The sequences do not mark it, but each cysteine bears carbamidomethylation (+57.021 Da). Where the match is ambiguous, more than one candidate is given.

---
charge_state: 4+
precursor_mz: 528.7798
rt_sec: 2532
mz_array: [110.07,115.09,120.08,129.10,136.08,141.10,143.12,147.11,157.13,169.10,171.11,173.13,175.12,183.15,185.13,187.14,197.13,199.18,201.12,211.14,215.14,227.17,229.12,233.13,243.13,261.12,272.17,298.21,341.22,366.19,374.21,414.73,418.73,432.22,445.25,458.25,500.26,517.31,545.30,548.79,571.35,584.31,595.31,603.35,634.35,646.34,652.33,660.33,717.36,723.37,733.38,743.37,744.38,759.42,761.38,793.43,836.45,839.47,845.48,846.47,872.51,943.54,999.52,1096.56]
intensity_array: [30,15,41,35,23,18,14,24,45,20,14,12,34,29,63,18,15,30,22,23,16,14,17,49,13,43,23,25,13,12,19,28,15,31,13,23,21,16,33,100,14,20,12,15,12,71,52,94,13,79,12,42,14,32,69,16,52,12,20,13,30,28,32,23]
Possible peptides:
* RTSSLDTLAAPYLAGHWPR (very high, 99%)
PTMs: none
Matched intensity: 67%
Bonds covered: 14 of 18
Assigned peaks: 175.12 (y1+); 272.17 (y2+); 458.25 (y3+); 595.31 (y4+); 652.33 (y5+); 723.37 (y6+); 836.45 (y7+); 418.73 (y7++); 999.52 (y8+); 500.26 (y8++); 1096.56 (y9+); 548.79 (y9++); 366.19 (y9+++); 584.31 (y10++); 432.22 (b4+); 545.30 (b5+); 660.33 (b6+); 761.38 (b7+); 743.37 (b7-H2O+); 517.31 (a5+); 733.38 (a7+); 141.10 (int AP-CO); 157.13 (int LA-CO); 169.10 (int AP); 173.13 (int SL-CO); 185.13 (int LA); 187.14 (int TL-CO); 197.13 (int TL-H2O); 201.12 (int SL); 215.14 (int TL); 229.12 (int LD); 233.13 (int PY-CO); 261.12 (int PY); 374.21 (int PYL); 445.25 (int APYL); 110.07 (imm(H)); 136.08 (imm(Y))

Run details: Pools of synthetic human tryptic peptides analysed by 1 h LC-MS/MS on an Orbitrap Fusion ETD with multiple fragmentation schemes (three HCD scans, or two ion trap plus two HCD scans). Sample details: run type: standard. Fragmentation = HCD. The peptides are synthetic standards.